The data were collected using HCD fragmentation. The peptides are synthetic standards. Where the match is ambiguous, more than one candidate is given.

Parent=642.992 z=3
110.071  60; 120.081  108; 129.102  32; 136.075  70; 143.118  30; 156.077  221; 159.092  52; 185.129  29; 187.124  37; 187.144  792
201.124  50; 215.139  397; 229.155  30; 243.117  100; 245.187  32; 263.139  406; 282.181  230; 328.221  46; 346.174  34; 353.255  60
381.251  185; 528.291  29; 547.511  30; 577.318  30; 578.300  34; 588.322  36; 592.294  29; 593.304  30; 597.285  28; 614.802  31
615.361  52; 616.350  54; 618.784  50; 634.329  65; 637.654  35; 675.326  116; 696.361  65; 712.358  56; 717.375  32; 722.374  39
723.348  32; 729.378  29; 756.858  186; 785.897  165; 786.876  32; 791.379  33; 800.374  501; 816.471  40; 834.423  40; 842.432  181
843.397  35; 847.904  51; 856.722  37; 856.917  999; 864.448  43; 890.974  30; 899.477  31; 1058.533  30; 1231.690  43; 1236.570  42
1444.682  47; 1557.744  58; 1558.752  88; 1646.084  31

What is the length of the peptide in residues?
Its length is 15 residues.

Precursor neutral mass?
A neutral mass of 1925.954 Da follows from (m/z − 1.00728) × 3.

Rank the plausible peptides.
{"TIISYIDEQFERYLH": "confident"}

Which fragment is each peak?
156.077 is y1 | 588.322 is y4 | 717.375 is y5 | 1236.570 is y9 | 618.784 is y9^2+ | 675.326 is y10^2+ | 756.858 is y11^2+ | 800.374 is y12^2+ | 856.917 is y13^2+ | 215.139 is b2 | 328.221 is b3 | 847.904 is y13-H2O^2+ | 187.144 is a2 | 201.124 is int. IS | 110.071 is imm. H | 120.081 is imm. F | 136.075 is imm. Y

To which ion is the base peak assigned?
m/z 856.917, ion y13^2+, the last 13 residues (ISYIDEQFERYLH), charge 2+.

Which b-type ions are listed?
b2 and b3.

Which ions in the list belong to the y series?
y1, y4, y5, y9, y10, y11, y12 and y13.

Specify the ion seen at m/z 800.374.
m/z 800.374 is y12^2+: the last 12 residues (SYIDEQFERYLH), charge 2+.